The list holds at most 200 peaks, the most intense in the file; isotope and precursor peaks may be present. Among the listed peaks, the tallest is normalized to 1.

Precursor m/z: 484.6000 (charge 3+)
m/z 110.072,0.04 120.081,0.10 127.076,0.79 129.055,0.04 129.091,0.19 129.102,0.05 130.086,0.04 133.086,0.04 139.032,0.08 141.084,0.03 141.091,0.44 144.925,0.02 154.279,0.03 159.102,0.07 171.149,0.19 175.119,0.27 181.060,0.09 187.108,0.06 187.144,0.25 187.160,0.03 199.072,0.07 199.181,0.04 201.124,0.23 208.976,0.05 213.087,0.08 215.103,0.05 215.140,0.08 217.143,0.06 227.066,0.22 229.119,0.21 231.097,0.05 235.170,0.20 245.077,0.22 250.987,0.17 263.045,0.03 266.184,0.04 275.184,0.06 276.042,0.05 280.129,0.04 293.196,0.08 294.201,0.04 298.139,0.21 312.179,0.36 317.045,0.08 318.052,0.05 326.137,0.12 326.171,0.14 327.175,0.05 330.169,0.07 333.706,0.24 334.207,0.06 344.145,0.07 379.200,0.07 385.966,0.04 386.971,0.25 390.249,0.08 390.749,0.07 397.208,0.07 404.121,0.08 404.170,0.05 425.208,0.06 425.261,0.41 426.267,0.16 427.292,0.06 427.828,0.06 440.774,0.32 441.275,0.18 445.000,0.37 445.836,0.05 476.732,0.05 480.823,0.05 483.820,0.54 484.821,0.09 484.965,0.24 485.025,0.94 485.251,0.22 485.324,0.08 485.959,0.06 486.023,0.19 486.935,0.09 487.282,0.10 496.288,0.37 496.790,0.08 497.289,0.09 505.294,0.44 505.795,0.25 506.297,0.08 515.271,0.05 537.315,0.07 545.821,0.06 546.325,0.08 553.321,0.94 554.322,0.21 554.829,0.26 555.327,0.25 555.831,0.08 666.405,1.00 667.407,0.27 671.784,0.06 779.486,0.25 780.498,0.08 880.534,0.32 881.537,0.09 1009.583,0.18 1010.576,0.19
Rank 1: EDVVETLLQLHR, 99%
PTMs: none | Elemental formula: C63H106N18O21 | Source protein: Protein FAN (NSMAF, Q92636) | Position in protein: 144-155 | Organism: Homo sapiens | Neutral mass: 1450.778 Da | Order not shown by the fragments: E1-D2
Assigned peaks: 110.072: imm(H); 175.119: y1; 187.108: int(DV-CO); 187.144: int(TL-CO); 201.124: int(VE-CO); 213.087: int(ET-H2O); 215.103: int(DV); 215.140: int(TL); 227.066: b2-H2O; 229.119: int(VE); 231.097: int(ET); 245.077: b2; 312.179: y2; 326.137: b3-H2O; 330.169: int(VET); 333.706: y5^2; 334.207: y5^2 isotope; 344.145: b3; 390.249: y6^2; 390.749: y6^2 isotope; 425.208: b4-H2O; 425.261: y3; 426.267: y3 isotope; 440.774: y7^2; 441.275: y7^2 isotope; 496.288: y8-H2O^2; 496.790: y8-H2O^2 isotope; 497.289: y8-H2O^2 2nd isotope; 505.294: y8^2; 505.795: y8^2 isotope; 506.297: y8^2 2nd isotope; 545.821: y9-H2O^2; 553.321: y4; 554.322: y4 isotope; 554.829: y9^2; 555.327: y9^2 isotope; 555.831: y9^2 2nd isotope; 666.405: y5; 667.407: y5 isotope; 779.486: y6; 880.534: y7; 881.537: y7 isotope; 1009.583: y8

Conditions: Organism(s): Homo sapiens. Fragmentation = HCD.